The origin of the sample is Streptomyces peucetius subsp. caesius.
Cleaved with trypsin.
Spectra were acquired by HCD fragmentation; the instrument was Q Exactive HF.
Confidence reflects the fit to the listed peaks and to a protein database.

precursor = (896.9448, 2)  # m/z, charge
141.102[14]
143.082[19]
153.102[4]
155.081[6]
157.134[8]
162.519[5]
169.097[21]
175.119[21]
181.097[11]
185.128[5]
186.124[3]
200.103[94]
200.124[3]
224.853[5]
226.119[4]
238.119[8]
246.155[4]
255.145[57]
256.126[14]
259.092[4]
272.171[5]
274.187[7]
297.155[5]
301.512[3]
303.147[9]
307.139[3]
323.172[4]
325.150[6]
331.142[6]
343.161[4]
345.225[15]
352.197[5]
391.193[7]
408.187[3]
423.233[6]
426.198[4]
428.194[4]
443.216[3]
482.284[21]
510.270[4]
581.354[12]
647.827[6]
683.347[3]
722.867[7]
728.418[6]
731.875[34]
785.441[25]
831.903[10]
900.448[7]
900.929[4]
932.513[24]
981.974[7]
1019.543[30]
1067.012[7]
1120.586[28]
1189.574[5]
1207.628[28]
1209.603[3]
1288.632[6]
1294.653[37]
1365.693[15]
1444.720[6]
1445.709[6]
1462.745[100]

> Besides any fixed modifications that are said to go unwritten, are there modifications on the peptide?
No reportable modification.

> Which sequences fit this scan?
  AAGMPASSTSFGFVHAVR	firm

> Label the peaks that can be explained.
141.10: int(PA-CO)
143.08: b2
169.10: int(PA)
175.12: y1
200.10: b3
274.19: y2
303.15: a4
331.14: b4
343.16: int(PASS)
345.23: y3
428.19: b5
482.28: y4
510.27: y9(2+)
581.35: y5
647.83: y12(2+)
683.35: y13(2+)
722.87: y14-H2O(2+)
728.42: y6
731.88: y14(2+)
785.44: y7
932.51: y8
1019.54: y9
1120.59: y10
1207.63: y11
1294.65: y12
1365.69: y13
1444.72: y14-H2O
1445.71: y14-NH3
1462.75: y14

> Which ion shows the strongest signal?
The signal at m/z 1462.745 is annotated y14: the last 14 residues (PASSTSFGFVHAVR), charge 1+.

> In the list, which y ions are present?
y1, y2, y3, y4, y5, y6, y7, y8, y9, y10, y11, y12, y13 and y14.

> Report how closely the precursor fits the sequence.
The calculated m/z is 896.9436, so the error is +1.3 ppm.

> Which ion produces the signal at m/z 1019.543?
Ion: y9. m/z: 1019.543. Corresponds to the last 9 residues (SFGFVHAVR), charge 1+.